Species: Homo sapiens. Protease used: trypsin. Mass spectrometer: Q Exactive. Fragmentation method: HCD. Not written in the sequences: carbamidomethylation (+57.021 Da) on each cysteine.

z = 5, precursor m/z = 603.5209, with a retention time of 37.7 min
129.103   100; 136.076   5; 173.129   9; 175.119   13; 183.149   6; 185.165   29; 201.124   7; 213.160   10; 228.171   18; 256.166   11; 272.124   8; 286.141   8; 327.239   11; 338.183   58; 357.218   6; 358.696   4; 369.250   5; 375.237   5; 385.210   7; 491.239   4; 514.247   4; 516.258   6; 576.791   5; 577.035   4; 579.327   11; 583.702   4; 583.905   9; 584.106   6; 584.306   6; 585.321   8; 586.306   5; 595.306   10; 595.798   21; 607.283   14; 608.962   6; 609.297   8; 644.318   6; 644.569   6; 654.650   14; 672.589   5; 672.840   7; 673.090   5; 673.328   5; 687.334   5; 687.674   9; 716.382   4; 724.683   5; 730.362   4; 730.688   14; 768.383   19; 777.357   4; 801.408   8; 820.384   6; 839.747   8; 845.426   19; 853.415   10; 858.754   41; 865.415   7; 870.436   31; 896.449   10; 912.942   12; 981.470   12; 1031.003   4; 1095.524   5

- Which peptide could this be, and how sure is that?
  * VKVLGDVIEVHGKHEERQDEHGFISR (0.99)

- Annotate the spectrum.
  y1 (175.12), y3 (375.24), y5 (579.33), y6 (716.38), y6^2 (358.70), y7 (845.43), y11^2 (687.33), y13^2 (820.38), y15^2 (912.94), y15^3 (608.96), y16^2 (981.47), y16^3 (654.65), y17^2 (1031.00), y17^3 (687.67), y18^2 (1095.52), y18^3 (730.69), y19^3 (768.38), y20^3 (801.41), y21^3 (839.75), y22^3 (858.75), y23^3 (896.45), y25^5 (583.70), b2 (228.17), b3 (327.24), int. GDV (272.12), int. LGD (286.14), int. VLGD (385.21), y25^5+i (583.91), y25^5+2i (584.11), y25^5+3i (584.31), y15^3+i (609.30)